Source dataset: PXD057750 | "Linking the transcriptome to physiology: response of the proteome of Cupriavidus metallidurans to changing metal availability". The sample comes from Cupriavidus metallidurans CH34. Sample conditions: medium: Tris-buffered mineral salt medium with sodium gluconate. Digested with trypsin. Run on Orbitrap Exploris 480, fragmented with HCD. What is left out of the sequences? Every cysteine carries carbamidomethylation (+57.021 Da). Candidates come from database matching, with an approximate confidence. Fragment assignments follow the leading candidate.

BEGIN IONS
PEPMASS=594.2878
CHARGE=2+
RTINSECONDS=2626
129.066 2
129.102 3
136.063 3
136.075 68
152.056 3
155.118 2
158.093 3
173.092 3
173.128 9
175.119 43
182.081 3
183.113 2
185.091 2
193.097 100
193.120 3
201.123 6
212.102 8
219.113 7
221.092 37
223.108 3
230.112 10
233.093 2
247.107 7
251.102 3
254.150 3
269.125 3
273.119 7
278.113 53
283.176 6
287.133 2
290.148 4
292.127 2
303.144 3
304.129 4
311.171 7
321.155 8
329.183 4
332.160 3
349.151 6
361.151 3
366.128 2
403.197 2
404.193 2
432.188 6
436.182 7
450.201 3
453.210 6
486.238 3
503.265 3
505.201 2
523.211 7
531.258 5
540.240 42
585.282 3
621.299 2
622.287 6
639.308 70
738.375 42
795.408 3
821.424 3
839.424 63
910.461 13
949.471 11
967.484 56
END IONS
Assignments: 129.066: int. GA, 136.075: imm. Y, 158.093: y1-NH3, 173.092: int. AT, 173.128: int. TV-CO, 175.119: y1, 183.113: int. TV-H2O, 193.097: a2, 201.123: int. TV, 212.102: int. GAT-H2O, 221.092: b2, 223.108: int. SY-CO, 230.112: int. GAT, 233.093: int. SY-H2O, 251.102: int. SY, 273.119: y2-NH3, 278.113: b3, 290.148: y2, 292.127: int. YGA, 321.155: a4, 329.183: int. GATV, 349.151: b4, 366.128: int. SYD, 432.188: b5-H2O, 436.182: y3-NH3, 450.201: b5, 453.210: y3, 523.211: y4-NH3, 531.258: b6-H2O, 540.240: y4, 585.282: precursor-H2O++, 621.299: y5-H2O, 622.287: y5-NH3, 639.308: y5, 738.375: y6, 839.424: y7, 910.461: y8, 949.471: y9-H2O, 967.484: y9
Likeliest peptide: GYGATVVSYDR (confidence 0.99)
Chemical formula: C52H78N14O18 | Theoretical neutral mass: 1186.5619 Da | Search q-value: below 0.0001 | Source protein: Threonine dehydratase (tdcB, Q1LDT9) | Measured neutral mass: 1186.561 Da | Residues the ladder does not order: G1-Y2